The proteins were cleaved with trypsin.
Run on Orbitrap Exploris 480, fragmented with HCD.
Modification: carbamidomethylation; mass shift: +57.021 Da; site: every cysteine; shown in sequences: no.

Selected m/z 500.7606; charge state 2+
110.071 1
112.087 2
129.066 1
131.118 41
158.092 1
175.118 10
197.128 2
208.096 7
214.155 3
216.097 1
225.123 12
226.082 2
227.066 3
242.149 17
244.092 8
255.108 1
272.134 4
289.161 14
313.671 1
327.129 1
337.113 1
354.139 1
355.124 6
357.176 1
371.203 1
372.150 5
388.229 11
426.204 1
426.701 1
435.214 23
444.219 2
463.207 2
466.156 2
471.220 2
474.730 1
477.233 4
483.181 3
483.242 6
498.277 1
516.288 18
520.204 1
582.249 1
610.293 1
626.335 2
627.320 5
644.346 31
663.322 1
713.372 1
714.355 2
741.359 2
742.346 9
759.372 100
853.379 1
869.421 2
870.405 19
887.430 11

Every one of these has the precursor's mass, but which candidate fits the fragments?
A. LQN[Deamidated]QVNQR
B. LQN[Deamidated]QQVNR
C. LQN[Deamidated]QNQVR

LQN[Deamidated]QQVNR, labeled B.

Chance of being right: 0.99
Assigned peaks: 759.372: y6 | 644.346: y5 | 870.405: y7-NH3 | 516.288: y4 | 242.149: b2 | 289.161: y2 | 225.123: b2-NH3 | 887.430: y7 | 388.229: y3 | 175.118: y1 | 742.346: y6-NH3 | 244.092: internal-QN[Deamidated] | 372.150: internal-QN[Deamidated]Q | 627.320: y5-NH3 | 272.134: y2-NH3 | 214.155: a2 | 444.219: y7 2+ | 471.220: internal-N[Deamidated]QQV | 112.087: imm(R-NH3) | 371.203: y3-NH3 | 357.176: b3 | 216.097: internal-QN[Deamidated]-CO | 158.092: y1-NH3 | 498.277: y4-H2O